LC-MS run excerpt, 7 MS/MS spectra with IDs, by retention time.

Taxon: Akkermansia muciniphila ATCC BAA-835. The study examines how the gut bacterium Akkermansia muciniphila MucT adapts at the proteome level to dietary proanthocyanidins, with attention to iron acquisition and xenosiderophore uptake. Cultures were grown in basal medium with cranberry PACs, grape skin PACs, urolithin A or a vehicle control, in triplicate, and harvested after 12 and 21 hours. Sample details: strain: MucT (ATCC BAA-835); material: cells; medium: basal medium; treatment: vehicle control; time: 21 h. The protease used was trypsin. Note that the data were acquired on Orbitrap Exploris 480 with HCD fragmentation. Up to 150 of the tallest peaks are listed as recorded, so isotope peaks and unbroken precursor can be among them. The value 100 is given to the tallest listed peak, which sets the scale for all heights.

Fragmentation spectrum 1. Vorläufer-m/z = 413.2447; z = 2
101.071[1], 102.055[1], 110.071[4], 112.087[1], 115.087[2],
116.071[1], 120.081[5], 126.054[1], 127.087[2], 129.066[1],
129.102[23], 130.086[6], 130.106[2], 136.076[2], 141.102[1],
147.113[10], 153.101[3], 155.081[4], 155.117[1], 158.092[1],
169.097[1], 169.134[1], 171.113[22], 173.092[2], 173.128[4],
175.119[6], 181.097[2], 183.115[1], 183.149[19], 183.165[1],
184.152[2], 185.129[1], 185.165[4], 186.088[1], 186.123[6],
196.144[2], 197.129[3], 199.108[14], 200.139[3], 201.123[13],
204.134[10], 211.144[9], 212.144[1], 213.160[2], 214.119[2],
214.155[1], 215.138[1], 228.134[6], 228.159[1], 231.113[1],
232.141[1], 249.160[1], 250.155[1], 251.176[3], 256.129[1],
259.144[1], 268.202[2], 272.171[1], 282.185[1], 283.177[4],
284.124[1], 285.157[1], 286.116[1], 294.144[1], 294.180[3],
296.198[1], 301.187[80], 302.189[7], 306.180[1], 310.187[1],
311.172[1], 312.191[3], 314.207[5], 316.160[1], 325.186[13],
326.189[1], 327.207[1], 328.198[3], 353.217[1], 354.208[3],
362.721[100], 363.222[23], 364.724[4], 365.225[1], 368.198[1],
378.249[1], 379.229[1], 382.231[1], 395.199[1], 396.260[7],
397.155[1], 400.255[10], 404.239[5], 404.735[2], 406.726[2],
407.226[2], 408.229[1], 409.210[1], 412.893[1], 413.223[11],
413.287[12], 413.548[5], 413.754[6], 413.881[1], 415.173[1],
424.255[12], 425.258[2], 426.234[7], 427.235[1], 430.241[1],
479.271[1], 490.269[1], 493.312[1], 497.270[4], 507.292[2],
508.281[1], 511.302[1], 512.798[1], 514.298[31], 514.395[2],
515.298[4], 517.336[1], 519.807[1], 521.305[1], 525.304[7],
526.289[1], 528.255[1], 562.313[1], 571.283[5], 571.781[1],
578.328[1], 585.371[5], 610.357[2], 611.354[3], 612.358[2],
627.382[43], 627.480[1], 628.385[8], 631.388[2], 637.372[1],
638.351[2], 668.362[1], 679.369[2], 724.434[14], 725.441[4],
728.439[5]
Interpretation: TPLNVPGK
Confidence in the match: 99%
Other possibilities: none
Matched peaks:
127.087 → PG-CO internal
129.102 → y1-H2O
130.086 → y1-NH3
130.106 → y1-H2O isotope
147.113 → y1
155.081 → PG internal
169.134 → VP-CO internal
171.113 → a2
181.097 → b2-H2O
183.149 → PL-CO internal
184.152 → PL-CO internal isotope
186.123 → y2-H2O
197.129 → VP internal
199.108 → b2
200.139 → LN-CO internal
204.134 → y2
211.144 → PL internal
214.119 → NV internal
228.134 → LN internal
283.177 → y3-H2O
294.180 → b3-H2O
301.187 → y3
302.189 → y3 isotope
311.172 → NVP internal
312.191 → b3
325.186 → PLN internal
326.189 → PLN internal isotope
354.208 → y7-NH3(2+)
362.721 → y7(2+)
363.222 → y7(2+) isotope
400.255 → y4
404.239 → prec-H2O(2+)
404.735 → prec-NH3(2+)
409.210 → b4-NH3
424.255 → PLNV internal
425.258 → PLNV internal isotope
426.234 → b4
427.235 → b4 isotope
497.270 → y5-NH3
507.292 → b5-H2O
508.281 → b5-NH3
514.298 → y5
515.298 → y5 isotope
521.305 → PLNVP internal
525.304 → b5
578.328 → PLNVPG internal
610.357 → y6-NH3
627.382 → y6
628.385 → y6 isotope
724.434 → y7
725.441 → y7 isotope

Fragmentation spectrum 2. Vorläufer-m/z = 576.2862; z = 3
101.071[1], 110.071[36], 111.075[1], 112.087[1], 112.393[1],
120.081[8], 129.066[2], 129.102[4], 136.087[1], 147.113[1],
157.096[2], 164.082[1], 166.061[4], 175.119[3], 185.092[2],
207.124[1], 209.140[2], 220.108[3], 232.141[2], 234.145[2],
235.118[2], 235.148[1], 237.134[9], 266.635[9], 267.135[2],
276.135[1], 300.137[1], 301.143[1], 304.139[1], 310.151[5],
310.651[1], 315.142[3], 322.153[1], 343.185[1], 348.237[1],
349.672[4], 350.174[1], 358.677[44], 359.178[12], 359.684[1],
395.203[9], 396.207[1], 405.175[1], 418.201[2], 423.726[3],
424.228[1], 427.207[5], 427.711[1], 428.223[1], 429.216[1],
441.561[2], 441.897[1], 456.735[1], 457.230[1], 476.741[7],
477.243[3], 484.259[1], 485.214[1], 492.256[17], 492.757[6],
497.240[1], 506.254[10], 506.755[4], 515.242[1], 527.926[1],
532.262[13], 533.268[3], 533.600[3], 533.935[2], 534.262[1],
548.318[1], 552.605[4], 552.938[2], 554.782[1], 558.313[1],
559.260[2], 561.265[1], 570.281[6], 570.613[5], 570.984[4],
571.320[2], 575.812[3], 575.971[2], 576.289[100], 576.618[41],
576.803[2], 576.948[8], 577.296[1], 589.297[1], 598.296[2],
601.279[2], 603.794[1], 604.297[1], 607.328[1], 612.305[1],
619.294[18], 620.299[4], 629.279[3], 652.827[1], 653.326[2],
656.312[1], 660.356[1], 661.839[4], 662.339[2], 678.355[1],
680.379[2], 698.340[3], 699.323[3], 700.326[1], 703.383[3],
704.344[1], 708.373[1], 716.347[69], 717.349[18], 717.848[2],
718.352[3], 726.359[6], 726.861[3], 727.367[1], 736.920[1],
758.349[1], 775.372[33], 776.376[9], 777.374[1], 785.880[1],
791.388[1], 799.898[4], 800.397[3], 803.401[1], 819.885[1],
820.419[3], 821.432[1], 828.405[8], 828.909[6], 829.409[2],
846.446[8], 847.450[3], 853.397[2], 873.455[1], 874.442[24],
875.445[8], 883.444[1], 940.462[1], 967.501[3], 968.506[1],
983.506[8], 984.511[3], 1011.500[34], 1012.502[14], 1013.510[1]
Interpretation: AGFEVRDVHPSHYGR
Confidence in the match: 99%
Other possibilities: none
Matched peaks:
101.071 → a2
110.071 → imm H
111.075 → imm H isotope
112.087 → imm R-NH3
120.081 → imm F
129.066 → b2
157.096 → PS-CO internal
175.119 → y1
185.092 → PS internal
207.124 → HP-CO internal
209.140 → VH-CO internal
232.141 → y2
235.118 → HP internal
237.134 → VH internal
266.635 → y4(2+)
267.135 → y4(2+) isotope
276.135 → b3
304.139 → HPS-H2O internal
310.151 → y5(2+)
310.651 → y5(2+) isotope
322.153 → HPS internal
349.672 → y6-H2O(2+)
350.174 → y6-H2O(2+) isotope
358.677 → y6(2+)
359.178 → y6(2+) isotope
395.203 → y3
396.207 → y3 isotope
405.175 → b4
418.201 → y7-H2O(2+)
427.207 → y7(2+)
427.711 → y7(2+) isotope
429.216 → b8-NH3(2+)
476.741 → y8(2+)
477.243 → y8(2+) isotope
485.214 → PSHY internal
506.254 → b9(2+)
506.755 → b9(2+) isotope
532.262 → y4
533.268 → y4 isotope
533.600 → y13(3+)
533.935 → y13(3+) isotope
552.605 → y14(3+)
552.938 → y14(3+) isotope
554.782 → b10(2+)
570.281 → prec-H2O(3+)
570.613 → prec-H2O(3+) isotope
576.289 → prec(3+)
598.296 → b11(2+)
601.279 → y5-H2O
603.794 → y10-NH3(2+)
604.297 → y10-NH3(2+) isotope
612.305 → y10(2+)
619.294 → y5
620.299 → y5 isotope
652.827 → y11-H2O(2+)
653.326 → y11-NH3(2+)
661.839 → y11(2+)
662.339 → y11(2+) isotope
698.340 → y6-H2O
699.323 → y6-NH3
700.326 → y6-NH3 isotope
716.347 → y6
717.349 → y6 isotope
718.352 → y6 2nd isotope
726.359 → y12(2+)
726.861 → y12(2+) isotope
727.367 → y12(2+) 2nd isotope
758.349 → b7-NH3
775.372 → b7
776.376 → b7 isotope
777.374 → b7 2nd isotope
791.388 → y13-NH3(2+)
799.898 → y13(2+)
800.397 → y13(2+) isotope
819.885 → y14-NH3(2+)
828.405 → y14(2+)
828.909 → y14(2+) isotope
829.409 → y14(2+) 2nd isotope
846.446 → a8
847.450 → a8 isotope
874.442 → b8
875.445 → b8 isotope
983.506 → a9
984.511 → a9 isotope
1011.500 → b9
1012.502 → b9 isotope
1013.510 → b9 2nd isotope

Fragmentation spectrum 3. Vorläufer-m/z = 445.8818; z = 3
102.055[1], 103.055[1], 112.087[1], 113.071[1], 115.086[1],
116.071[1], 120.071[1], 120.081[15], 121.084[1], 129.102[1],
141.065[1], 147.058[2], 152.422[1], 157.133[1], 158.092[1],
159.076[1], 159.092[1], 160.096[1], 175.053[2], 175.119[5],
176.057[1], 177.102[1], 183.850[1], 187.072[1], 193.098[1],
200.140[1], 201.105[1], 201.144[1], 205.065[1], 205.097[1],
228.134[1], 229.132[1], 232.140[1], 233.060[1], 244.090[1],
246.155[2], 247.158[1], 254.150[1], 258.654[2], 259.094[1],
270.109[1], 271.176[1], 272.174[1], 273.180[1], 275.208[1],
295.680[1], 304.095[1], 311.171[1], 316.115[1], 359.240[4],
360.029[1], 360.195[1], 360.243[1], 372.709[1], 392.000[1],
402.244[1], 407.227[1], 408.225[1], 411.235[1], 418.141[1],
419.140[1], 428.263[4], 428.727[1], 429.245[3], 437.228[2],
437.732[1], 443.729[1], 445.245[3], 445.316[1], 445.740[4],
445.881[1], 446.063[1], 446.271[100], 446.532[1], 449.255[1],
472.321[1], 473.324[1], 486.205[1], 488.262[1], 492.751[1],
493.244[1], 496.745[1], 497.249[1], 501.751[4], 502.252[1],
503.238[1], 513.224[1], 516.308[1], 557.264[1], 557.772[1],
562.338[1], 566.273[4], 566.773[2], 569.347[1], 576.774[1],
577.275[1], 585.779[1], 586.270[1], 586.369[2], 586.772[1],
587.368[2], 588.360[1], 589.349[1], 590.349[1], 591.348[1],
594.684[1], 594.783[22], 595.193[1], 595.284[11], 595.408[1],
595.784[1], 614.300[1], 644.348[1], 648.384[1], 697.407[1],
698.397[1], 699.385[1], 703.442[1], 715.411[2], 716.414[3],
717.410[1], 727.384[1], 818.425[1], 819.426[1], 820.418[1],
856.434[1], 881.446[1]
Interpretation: FGEEELDRQGR
Confidence in the match: 99%
Other possibilities: none
Matched peaks:
102.055 → imm E
112.087 → imm R-NH3
120.081 → imm F
121.084 → imm F isotope
158.092 → y1-NH3
159.076 → GE-CO internal
175.119 → y1
177.102 → a2
187.072 → GE internal
205.097 → b2
232.140 → y2
258.654 → y4(2+)
259.094 → EE internal
316.115 → GEE internal
360.195 → y3
372.709 → y6(2+)
437.228 → y7(2+)
437.732 → y7(2+) isotope
445.881 → prec(3+)
492.751 → y8-H2O(2+)
501.751 → y8(2+)
502.252 → y8(2+) isotope
557.264 → y9-H2O(2+)
566.273 → y9(2+)
566.773 → y9(2+) isotope
585.779 → y10-H2O(2+)
586.270 → y10-NH3(2+)
586.772 → y10-NH3(2+) isotope
594.783 → y10(2+)
595.284 → y10(2+) isotope
595.784 → y10(2+) 2nd isotope
614.300 → y5-NH3
727.384 → y6-NH3
856.434 → y7-NH3
Apparently also in the isolation window: ACENIIAR, 2+, precursor 445.23. Ions: b2 175.053, y2 246.155, b3 304.095, y3 359.240, b4 418.141, y4 472.321, y5 586.369, y6 715.411

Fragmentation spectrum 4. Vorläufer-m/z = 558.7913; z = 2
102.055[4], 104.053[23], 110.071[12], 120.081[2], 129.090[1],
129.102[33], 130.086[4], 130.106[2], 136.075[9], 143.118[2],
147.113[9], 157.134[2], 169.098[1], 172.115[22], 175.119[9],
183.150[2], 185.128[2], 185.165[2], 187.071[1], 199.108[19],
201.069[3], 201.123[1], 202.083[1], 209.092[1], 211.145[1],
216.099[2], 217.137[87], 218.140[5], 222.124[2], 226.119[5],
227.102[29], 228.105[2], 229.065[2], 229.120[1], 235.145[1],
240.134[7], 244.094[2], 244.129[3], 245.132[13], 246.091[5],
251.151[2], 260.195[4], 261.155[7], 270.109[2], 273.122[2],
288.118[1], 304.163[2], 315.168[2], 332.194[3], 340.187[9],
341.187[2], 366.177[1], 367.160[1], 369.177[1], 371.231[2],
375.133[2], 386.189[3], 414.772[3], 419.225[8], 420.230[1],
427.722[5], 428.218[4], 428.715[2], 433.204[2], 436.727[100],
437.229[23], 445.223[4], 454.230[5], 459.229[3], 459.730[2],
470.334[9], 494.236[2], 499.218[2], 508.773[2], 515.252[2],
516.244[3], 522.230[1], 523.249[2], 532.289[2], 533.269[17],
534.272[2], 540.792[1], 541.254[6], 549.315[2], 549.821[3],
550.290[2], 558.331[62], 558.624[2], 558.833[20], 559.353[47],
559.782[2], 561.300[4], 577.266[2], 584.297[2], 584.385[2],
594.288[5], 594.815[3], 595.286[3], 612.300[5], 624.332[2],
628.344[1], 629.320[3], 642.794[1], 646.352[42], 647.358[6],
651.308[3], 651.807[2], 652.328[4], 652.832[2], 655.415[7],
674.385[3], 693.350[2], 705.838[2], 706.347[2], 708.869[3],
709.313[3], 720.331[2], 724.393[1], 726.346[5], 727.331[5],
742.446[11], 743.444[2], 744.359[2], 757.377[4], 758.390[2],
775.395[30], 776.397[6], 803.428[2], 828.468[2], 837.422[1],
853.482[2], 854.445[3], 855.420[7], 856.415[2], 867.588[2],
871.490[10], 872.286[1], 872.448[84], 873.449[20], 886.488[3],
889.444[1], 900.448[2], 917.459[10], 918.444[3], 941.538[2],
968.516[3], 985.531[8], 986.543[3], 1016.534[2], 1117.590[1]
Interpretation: MIPEINSANK
Confidence in the match: 99%
Other possibilities: none
Matched peaks:
102.055 → imm E
104.053 → imm M
129.102 → y1-H2O
130.086 → y1-NH3
130.106 → y1-H2O isotope
147.113 → y1
183.150 → IP-CO internal
199.108 → PE-CO internal
202.083 → NS internal
209.092 → PE-H2O internal
211.145 → IP internal
217.137 → a2
218.140 → a2 isotope
227.102 → PE internal
228.105 → PE internal isotope
244.129 → y2-NH3
245.132 → b2
261.155 → y2
273.122 → NSA internal
315.168 → y3-NH3
332.194 → y3
340.187 → IPE internal
341.187 → IPE internal isotope
419.225 → y4
420.230 → y4 isotope
427.722 → y8-H2O(2+)
428.218 → y8-NH3(2+)
436.727 → y8(2+)
437.229 → y8(2+) isotope
454.230 → PEIN internal
516.244 → y5-NH3
533.269 → y5
534.272 → y5 isotope
612.300 → PEINSA internal
628.344 → y6-H2O
629.320 → y6-NH3
646.352 → y6
647.358 → y6 isotope
757.377 → y7-H2O
775.395 → y7
776.397 → y7 isotope
855.420 → y8-NH3
872.448 → y8
873.449 → y8 isotope
985.531 → y9
Apparently also in the isolation window: EKIDATVNELKEER, 3+, precursor 558.63. Ions: y1 175.119, y2 304.163, b3 371.231, y3 433.204, y4 561.300, y5 674.385, y6 803.428, y8 1016.534, y9 1117.590

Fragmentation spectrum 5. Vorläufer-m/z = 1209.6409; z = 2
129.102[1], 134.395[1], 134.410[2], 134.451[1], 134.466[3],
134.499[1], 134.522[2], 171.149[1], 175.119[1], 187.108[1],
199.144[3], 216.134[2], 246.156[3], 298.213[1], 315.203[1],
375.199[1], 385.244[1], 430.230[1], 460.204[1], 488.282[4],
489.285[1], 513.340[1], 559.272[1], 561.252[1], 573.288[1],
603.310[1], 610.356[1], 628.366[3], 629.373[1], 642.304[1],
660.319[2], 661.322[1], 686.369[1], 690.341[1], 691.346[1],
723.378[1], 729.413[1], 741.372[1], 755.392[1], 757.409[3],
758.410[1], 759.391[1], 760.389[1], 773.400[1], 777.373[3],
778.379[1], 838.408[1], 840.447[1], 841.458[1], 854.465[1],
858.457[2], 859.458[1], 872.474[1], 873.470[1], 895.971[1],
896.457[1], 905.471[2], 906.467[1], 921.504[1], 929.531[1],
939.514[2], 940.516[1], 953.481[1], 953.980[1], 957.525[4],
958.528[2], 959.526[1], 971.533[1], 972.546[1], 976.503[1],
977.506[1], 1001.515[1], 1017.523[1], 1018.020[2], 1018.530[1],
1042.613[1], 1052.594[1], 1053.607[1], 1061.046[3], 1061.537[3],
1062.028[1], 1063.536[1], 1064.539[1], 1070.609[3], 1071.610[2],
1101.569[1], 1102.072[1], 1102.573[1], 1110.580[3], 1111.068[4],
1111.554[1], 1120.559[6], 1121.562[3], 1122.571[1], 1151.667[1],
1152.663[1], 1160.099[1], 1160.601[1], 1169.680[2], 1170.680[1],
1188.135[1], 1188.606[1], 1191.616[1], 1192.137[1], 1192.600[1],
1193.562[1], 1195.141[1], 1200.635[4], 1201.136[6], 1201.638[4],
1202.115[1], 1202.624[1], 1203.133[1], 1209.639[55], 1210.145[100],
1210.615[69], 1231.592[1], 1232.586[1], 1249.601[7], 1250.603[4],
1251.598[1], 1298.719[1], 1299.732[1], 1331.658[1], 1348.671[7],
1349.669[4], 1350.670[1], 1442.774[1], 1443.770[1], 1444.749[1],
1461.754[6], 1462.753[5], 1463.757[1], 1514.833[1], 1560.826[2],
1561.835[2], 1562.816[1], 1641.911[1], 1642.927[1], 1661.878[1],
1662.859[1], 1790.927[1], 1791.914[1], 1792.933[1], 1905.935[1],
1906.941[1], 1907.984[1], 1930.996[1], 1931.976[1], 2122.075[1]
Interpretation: VVVSKDETVIVEGSAKSSDIEAR
Confidence in the match: 99%
Other possibilities: none
Matched peaks:
171.149 → a2
175.119 → y1
187.108 → VS internal
199.144 → b2
216.134 → SK internal
246.156 → y2
298.213 → b3
315.203 → VSK internal
375.199 → y3
385.244 → b4
430.230 → VSKD internal
460.204 → SKDE internal
488.282 → y4
489.285 → y4 isotope
513.340 → b5
603.310 → y5
610.356 → b6-H2O
628.366 → b6
629.373 → b6 isotope
690.341 → y6
691.346 → y6 isotope
729.413 → a7
757.409 → b7
758.410 → b7 isotope
777.373 → y7
778.379 → y7 isotope
840.447 → b8-H2O
841.458 → b8-H2O isotope
858.457 → b8
859.458 → b8 isotope
905.471 → y8
906.467 → y8 isotope
929.531 → a9
939.514 → b9-H2O
940.516 → b9-H2O isotope
953.481 → y18(2+)
953.980 → y18(2+) isotope
957.525 → b9
958.528 → b9 isotope
959.526 → b9 2nd isotope
976.503 → y9
977.506 → y9 isotope
1017.523 → y19(2+)
1018.020 → y19(2+) isotope
1018.530 → y19(2+) 2nd isotope
1042.613 → a10
1052.594 → b10-H2O
1061.046 → y20(2+)
1063.536 → y10
1064.539 → y10 isotope
1070.609 → b10
1071.610 → b10 isotope
1101.569 → y21-H2O(2+)
1102.072 → y21-H2O(2+) isotope
1102.573 → y21-H2O(2+) 2nd isotope
1110.580 → y21(2+)
1120.559 → y11
1121.562 → y11 isotope
1122.571 → y11 2nd isotope
1151.667 → b11-H2O
1152.663 → b11-H2O isotope
1160.099 → y22(2+)
1160.601 → y22(2+) isotope
1169.680 → b11
1170.680 → b11 isotope
1200.635 → prec-H2O(2+)
1201.136 → prec-NH3(2+)
1201.638 → prec-NH3(2+) isotope
1209.639 → prec(2+)
1210.145 → prec(2+) isotope
1231.592 → y12-H2O
1232.586 → y12-H2O isotope
1249.601 → y12
1250.603 → y12 isotope
1251.598 → y12 2nd isotope
1298.719 → b12
1299.732 → b12 isotope
1348.671 → y13
1349.669 → y13 isotope
1350.670 → y13 2nd isotope
1442.774 → b14
1443.770 → b14 isotope
1461.754 → y14
1462.753 → y14 isotope
1463.757 → y14 2nd isotope
1560.826 → y15
1561.835 → y15 isotope
1641.911 → b16
1642.927 → b16 isotope
1661.878 → y16
1790.927 → y17
1905.935 → y18
1906.941 → y18 isotope
1930.996 → b19

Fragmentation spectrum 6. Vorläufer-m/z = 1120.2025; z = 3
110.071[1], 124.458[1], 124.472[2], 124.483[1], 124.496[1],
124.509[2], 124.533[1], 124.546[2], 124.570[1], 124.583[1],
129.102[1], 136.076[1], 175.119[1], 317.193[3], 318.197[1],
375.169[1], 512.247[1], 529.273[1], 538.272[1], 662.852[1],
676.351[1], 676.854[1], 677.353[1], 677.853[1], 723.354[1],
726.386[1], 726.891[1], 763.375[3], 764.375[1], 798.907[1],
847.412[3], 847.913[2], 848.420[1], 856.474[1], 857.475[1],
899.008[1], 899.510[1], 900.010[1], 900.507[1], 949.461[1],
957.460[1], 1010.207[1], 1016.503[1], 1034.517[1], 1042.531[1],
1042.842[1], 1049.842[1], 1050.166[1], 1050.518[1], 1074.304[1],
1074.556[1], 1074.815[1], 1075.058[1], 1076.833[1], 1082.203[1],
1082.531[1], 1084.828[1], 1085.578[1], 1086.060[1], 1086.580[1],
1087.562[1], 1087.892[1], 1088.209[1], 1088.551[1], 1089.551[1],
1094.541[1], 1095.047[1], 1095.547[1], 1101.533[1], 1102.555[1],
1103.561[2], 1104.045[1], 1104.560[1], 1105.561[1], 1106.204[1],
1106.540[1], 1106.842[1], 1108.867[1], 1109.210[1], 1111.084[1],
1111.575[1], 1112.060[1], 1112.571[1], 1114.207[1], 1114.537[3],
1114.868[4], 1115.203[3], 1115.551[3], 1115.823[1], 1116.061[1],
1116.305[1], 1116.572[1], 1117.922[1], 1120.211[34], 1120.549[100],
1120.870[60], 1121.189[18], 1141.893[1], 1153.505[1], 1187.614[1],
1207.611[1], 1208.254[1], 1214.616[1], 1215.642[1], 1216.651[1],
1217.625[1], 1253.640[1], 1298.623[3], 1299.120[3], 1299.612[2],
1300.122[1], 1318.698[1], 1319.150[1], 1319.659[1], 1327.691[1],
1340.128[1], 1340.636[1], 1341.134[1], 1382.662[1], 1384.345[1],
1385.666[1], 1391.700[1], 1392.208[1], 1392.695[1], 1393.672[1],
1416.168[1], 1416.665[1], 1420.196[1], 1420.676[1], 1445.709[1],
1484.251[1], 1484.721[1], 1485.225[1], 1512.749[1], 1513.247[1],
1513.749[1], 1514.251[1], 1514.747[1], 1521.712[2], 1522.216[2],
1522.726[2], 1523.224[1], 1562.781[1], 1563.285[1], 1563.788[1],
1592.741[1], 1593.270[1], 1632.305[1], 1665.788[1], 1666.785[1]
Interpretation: NPYQAMAVYDRLRDGYPGSAALADAYPDAAR
Confidence in the match: 90%
Other possibilities: none
Matched peaks:
136.076 → imm Y
175.119 → y1
317.193 → y3
318.197 → y3 isotope
375.169 → b3
512.247 → y5-NH3
529.273 → y5
723.354 → y15(2+)
763.375 → y7
764.375 → y7 isotope
847.412 → b14(2+)
847.913 → b14(2+) isotope
848.420 → b14(2+) 2nd isotope
957.460 → b16(2+)
1016.503 → y20-H2O(2+)
1049.842 → y29(3+)
1094.541 → y21-H2O(2+)
1095.047 → y21-H2O(2+) isotope
1095.547 → y21-H2O(2+) 2nd isotope
1103.561 → y21(2+)
1114.207 → prec-H2O(3+)
1114.537 → prec-NH3(3+)
1114.868 → prec-NH3(3+) isotope
1115.203 → prec-NH3(3+) 2nd isotope
1120.211 → prec(3+)
1120.549 → prec(3+) isotope
1153.505 → b10
1298.623 → b24(2+)
1299.120 → b24(2+) isotope
1299.612 → b24(2+) 2nd isotope
1300.122 → b24(2+) 3rd isotope
1319.150 → y25-NH3(2+)
1319.659 → y25-NH3(2+) isotope
1420.196 → y27-NH3(2+)
1445.709 → y15
1521.712 → b28(2+)
1522.216 → b28(2+) isotope
1522.726 → b28(2+) 2nd isotope
1523.224 → b28(2+) 3rd isotope
1592.741 → b30(2+)
1665.788 → y17
1666.785 → y17 isotope

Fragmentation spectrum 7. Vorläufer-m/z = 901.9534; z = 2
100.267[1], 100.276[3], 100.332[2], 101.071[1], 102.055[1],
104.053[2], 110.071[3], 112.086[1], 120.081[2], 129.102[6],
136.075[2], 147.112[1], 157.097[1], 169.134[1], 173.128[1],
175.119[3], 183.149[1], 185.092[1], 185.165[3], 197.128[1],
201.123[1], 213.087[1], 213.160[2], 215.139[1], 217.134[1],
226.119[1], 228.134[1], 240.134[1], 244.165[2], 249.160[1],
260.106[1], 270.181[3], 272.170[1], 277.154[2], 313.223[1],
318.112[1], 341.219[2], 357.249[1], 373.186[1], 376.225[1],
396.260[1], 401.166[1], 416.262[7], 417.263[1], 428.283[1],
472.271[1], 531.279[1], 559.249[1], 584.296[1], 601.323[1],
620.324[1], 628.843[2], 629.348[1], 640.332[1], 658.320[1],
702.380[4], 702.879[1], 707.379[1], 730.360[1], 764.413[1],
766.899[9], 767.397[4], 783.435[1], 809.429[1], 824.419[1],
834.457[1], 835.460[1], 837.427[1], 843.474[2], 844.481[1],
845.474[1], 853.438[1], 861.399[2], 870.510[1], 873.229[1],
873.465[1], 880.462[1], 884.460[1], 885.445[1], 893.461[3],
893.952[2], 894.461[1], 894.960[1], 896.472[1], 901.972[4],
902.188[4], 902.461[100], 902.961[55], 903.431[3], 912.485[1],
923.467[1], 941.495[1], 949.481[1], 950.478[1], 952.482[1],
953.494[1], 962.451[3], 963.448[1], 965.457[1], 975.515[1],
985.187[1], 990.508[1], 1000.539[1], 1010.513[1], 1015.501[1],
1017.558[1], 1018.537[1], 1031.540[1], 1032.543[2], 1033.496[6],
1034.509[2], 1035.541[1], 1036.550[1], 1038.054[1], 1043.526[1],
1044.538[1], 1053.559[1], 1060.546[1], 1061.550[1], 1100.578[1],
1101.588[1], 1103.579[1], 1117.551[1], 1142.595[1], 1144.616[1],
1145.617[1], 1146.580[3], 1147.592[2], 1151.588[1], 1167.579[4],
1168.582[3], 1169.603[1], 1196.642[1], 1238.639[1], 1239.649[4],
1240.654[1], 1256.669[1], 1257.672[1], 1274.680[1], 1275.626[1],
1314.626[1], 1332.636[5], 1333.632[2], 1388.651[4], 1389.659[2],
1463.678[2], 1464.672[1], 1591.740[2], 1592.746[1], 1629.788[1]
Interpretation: YLVLM(ox)PFTDQFGISR
Confidence in the match: 90%
Other possibilities: none
Matched peaks:
101.071 → imm Q
104.053 → imm M
112.086 → imm R-NH3
120.081 → imm F
136.075 → imm Y
175.119 → y1
249.160 → a2
277.154 → b2
376.225 → b3
584.296 → y10(2+)
707.379 → y6
880.462 → b7
893.461 → prec-NH3(2+)
923.467 → y8
1032.543 → b9-CH4SO
1167.579 → y10
1168.582 → y10 isotope
1314.626 → y11